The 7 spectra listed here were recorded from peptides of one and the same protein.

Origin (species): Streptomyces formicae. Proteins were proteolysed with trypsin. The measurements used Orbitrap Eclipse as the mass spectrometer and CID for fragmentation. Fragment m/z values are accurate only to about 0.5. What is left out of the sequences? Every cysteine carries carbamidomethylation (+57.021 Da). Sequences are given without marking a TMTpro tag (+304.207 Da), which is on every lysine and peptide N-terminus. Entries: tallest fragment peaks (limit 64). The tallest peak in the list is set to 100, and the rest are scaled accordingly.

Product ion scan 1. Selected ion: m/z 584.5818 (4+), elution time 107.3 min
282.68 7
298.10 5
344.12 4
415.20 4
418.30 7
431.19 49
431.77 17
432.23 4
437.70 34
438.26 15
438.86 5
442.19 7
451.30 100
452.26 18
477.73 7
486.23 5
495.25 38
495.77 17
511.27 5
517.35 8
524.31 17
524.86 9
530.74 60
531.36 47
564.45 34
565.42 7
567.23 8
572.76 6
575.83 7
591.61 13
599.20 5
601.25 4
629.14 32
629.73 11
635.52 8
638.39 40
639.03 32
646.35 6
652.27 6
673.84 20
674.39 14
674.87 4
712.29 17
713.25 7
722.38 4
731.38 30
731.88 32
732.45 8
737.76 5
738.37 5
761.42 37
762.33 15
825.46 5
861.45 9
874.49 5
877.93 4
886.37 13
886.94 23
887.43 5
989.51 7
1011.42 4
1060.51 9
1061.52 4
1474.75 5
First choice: LLDDLDALDWPEAIK (very high)
Explained peaks: y(1) 451.30; b(7) 2+ 530.74; y(5) 2+ 431.19; b(2) 531.36; y(8) 2+ 638.39; b(6) 2+ 495.25; b(4) 761.42; y(2) 564.45; y(10) 2+ 731.88; b(13) 2+ 886.94; y(9) 2+ 673.84; y(1) isotope 452.26; y(6) 2+ 524.31; b(4) isotope 762.33; y(8)-H2O 2+ or y(8)-NH3 2+ 629.73; y(5) 861.45; b(7) 1060.51; y(3) 635.52; b(1) 418.30; y(2) 2+ 282.68; y(2) isotope 565.42; b(6) 989.51; b(3) 646.35; y(7)-H2O 2+ 572.76; b(10) 1474.75; b(5) 874.49; b(7) isotope 1061.52; y(10)-H2O 2+ 722.38

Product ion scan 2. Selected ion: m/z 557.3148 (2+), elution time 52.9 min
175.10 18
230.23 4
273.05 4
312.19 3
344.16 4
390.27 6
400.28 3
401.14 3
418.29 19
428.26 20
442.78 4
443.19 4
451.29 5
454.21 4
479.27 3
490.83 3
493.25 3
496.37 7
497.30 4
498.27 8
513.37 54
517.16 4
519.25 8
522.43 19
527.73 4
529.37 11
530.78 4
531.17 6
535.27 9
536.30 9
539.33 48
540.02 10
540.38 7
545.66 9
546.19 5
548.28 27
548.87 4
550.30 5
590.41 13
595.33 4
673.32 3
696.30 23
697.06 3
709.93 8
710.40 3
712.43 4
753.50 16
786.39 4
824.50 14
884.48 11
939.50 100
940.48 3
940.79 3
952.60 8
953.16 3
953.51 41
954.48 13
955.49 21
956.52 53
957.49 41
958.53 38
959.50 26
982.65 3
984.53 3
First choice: ITAYADR (very high)
Explained peaks: b(6) 939.50; p-H2O 2+ 548.28; y(6) 696.30; b(1) 418.29; y(1) 175.10; b(4) 753.50; b(5) 824.50; b(3) 590.41; b(2) 519.25; a(1) 390.27; y(3)-NH3 344.16; y(2)-NH3 273.05; y(5) 595.33; b(6) isotope 940.48

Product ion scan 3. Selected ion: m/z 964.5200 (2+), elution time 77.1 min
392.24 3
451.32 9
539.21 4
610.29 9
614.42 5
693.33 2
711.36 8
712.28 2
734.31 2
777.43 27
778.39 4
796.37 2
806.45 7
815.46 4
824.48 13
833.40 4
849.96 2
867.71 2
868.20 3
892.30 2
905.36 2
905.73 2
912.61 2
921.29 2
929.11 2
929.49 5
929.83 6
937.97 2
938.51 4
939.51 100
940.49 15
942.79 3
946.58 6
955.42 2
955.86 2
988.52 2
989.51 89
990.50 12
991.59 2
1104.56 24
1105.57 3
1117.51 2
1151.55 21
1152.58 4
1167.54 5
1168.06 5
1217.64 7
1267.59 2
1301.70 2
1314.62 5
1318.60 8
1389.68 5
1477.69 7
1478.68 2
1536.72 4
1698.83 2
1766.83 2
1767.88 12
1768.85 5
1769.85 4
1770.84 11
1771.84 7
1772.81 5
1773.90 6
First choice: SFATIDPDYYK (very high)
Explained peaks: b(6) 939.51; y(5) 989.51; y(3) 777.43; y(6) 1104.56; b(8) 1151.55; b(6) isotope 940.49; b(5) 824.48; y(5) isotope 990.50; y(1) 451.32; b(3) 610.29; y(8) 1318.60; b(4) 711.36; y(7) 1217.64; b(10) 1477.69; b(5)-H2O 806.45; y(2) 614.42; y(9) 1389.68; b(9) 1314.62; y(3) isotope 778.39; y(10) 1536.72; b(8) isotope 1152.58; b(2) 539.21; y(6) isotope 1105.57; b(1) 392.24; b(10) isotope 1478.68; b(4)-H2O 693.33; p-H2O 2+ 955.42; b(4) isotope 712.28

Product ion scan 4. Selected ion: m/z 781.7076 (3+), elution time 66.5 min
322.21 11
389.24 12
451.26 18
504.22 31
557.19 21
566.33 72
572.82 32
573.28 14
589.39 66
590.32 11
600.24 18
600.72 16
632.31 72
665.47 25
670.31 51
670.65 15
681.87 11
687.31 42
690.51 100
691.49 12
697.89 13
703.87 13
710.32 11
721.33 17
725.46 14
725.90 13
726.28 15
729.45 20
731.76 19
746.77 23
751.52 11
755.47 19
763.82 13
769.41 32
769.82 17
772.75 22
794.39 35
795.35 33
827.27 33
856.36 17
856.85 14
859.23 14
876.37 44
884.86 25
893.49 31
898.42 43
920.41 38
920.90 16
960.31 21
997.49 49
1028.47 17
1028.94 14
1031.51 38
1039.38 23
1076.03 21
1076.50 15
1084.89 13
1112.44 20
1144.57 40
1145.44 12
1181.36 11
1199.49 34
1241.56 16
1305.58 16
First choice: NAVTPDEICDEYGADTLR (very high)
Explained peaks: b(4) 690.51; y(6) 632.31; b(3) 589.39; b(8) 1144.57; b(14) 2+ 920.41; b(7) 1031.51; y(10) 1199.49; y(14) 2+ 827.27; y(7) 795.35; b(5)-H2O 769.41; y(4) 504.22; b(13) 2+ 884.86; y(9) 1039.38; b(17)-H2O 2+ 1076.03; y(10) 2+ 600.24; b(12) 2+ 856.36; y(12) 2+ 721.33; y(13)-H2O 2+ 769.82; b(16) 2+ 1028.47; b(17) 2+ 1084.89; y(3) 389.24; b(8) isotope 1145.44; b(4) isotope 691.49; b(3) isotope 590.32; b(10) 2+ 710.32

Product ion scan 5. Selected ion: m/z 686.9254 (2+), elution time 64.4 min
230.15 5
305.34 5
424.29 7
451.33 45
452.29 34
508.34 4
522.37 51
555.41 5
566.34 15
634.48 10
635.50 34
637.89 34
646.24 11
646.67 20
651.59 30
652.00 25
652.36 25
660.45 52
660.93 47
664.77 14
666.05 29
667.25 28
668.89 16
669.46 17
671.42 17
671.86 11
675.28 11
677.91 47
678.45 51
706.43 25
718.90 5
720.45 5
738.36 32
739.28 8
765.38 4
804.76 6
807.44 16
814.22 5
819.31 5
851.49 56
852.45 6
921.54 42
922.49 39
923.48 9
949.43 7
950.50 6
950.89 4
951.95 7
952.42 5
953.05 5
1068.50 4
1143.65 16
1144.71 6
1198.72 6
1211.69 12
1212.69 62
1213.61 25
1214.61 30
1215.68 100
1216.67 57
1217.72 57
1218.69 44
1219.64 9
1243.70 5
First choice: FNTAIAK (very high)
Explained peaks: b(5) 851.49; y(2) 522.37; p-H2O 2+ 677.91; y(1) 451.33; y(6) 921.54; y(3) 635.50; b(4) 738.36; y(4) 706.43; y(5) 807.44; b(2) 566.34; b(4) isotope 739.28; a(1) 424.29; b(5) isotope 852.45; b(4)-H2O 720.45

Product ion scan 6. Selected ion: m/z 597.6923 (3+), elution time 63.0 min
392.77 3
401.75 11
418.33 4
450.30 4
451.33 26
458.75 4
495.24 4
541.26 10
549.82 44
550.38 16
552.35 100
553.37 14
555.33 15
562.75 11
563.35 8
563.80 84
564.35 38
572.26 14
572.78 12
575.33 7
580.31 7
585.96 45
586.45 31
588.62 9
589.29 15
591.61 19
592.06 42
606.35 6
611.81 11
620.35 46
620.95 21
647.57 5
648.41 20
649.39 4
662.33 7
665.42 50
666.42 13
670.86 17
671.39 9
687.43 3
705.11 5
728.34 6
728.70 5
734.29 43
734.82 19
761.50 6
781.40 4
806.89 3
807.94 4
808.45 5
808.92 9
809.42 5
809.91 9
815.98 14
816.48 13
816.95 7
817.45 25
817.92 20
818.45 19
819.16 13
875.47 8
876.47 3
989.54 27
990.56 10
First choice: ITELNNHLTK (very high)
Explained peaks: y(2) 552.35; b(7) 2+ 563.80; y(3) 665.42; a(3) or b(8) 2+ 620.35; p-H2O 3+ 592.06; b(6) 989.54; y(1) 451.33; b(3) 648.41; b(9) 2+ 670.86; y(7) 2+ 572.26; y(2) isotope 553.37; y(3) isotope 666.42; y(4) 2+ 401.75; b(6) isotope 990.56; b(5) 875.47; b(4) 761.50; b(6) 2+ 495.24; b(3) isotope 649.39; b(1) 418.33; b(5) isotope 876.47; y(9) 2+ 687.43

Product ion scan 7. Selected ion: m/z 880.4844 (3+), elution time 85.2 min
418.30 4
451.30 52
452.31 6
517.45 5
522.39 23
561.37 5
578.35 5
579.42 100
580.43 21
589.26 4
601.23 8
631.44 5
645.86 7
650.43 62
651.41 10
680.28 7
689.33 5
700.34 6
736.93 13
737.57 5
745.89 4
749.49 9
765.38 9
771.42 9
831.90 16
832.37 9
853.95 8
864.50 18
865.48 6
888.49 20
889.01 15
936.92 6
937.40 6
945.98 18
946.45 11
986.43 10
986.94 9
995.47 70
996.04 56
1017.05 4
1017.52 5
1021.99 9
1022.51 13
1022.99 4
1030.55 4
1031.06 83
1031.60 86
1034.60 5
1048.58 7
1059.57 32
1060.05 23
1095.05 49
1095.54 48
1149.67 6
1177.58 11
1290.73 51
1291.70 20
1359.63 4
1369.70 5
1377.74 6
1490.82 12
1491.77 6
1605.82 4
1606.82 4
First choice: LVNSSNEEISLDGLDVAGAK (very high)
Explained peaks: y(3) 579.42; b(17) 2+ 1031.06; b(16) 2+ 995.47; y(4) 650.43; y(1) 451.30; b(9) 1290.73; b(19) 2+ 1095.05; b(18) 2+ 1059.57; y(2) 522.39; y(3) isotope 580.43; b(9) isotope 1291.70; b(14) 2+ 888.49; b(15) 2+ 945.98; y(6) 864.50; b(13) 2+ 831.90; b(11)-H2O 2+ 736.93; b(11) 1490.82; b(8) 1177.58; b(16)-H2O 2+ 986.43; y(4) isotope 651.41; b(17)-H2O 2+ 1021.99; y(5) 749.49; b(10)-H2O 2+ 680.28; b(7) 1048.58; b(15)-H2O 2+ 936.92; y(1) isotope 452.31; y(9) 1149.67; y(6) isotope 865.48; b(11) isotope 1491.77; b(10) 1377.74; b(3) 631.44; y(8) 1034.60; y(8)-NH3 1017.52; b(2) 517.45; y(3)-H2O 561.37; b(10) 2+ 689.33; b(12) 1605.82; b(11) 2+ 745.89; b(1) 418.30; b(10)-H2O 1359.63; b(12) isotope 1606.82; b(7)-H2O 1030.55

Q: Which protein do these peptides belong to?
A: Leucine--tRNA ligase (leuS, A0A291Q861).

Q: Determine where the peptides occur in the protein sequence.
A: SFATIDPDYYK (155-165), ITAYADR (275-281), LLDDLDALDWPEAIK (282-296), LVNSSNEEISLDGLDVAGAK (480-499), NAVTPDEICDEYGADTLR (741-758), FNTAIAK (834-840), ITELNNHLTK (841-850).

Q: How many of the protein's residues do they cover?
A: Coverage: 88 of 966 residues, 9%.